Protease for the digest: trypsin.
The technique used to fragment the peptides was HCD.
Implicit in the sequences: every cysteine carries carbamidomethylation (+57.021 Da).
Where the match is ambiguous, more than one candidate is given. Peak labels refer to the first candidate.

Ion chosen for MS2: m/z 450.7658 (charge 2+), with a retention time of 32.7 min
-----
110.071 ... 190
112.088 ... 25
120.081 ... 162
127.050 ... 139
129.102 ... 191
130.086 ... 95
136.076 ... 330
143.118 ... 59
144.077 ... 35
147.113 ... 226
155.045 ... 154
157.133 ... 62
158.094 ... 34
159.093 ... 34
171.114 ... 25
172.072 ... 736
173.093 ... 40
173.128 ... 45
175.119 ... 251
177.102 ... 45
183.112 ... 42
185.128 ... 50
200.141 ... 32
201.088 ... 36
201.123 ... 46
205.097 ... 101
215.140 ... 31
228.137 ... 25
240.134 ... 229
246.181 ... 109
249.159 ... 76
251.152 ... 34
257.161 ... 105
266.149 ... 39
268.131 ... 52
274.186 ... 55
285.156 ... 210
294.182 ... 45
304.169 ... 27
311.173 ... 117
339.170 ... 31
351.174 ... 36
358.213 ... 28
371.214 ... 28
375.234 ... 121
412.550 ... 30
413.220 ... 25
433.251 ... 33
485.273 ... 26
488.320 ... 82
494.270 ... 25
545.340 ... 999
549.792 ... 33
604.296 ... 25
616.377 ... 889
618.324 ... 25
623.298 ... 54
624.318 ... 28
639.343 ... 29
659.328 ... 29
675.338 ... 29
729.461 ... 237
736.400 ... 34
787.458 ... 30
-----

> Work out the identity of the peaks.
imm. R-NH3 112.088; int GL-CO 143.118; a2+ 144.077; b2-NH3+ 155.045; int LA-CO 157.133; y1-NH3+ 158.094; int GL 171.114; b2+ 172.072; int TV-CO 173.128; y1+ 175.119; int TV-H2O 183.112; int LA 185.128; int TV 201.123; int LT 215.140; a3+ 257.161; b3-NH3+ 268.131; y2+ 274.186; b3+ 285.156; b4-NH3+ 339.170; y3-NH3+ 358.213; y3+ 375.234; y4+ 488.320; y5+ 545.340; y6+ 616.377; y7+ 729.461

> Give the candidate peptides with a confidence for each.
GNLAGLTVR
Confidence in the match: 0.99
Next best: none

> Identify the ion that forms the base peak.
It is y5+ at m/z 545.340: the last 5 residues (GLTVR), charge 1+.

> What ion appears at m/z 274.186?
m/z 274.186, ion y2+, the last 2 residues (VR), charge 1+.

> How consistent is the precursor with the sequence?
m/z (calc) = 450.7667; error = -2.0 ppm.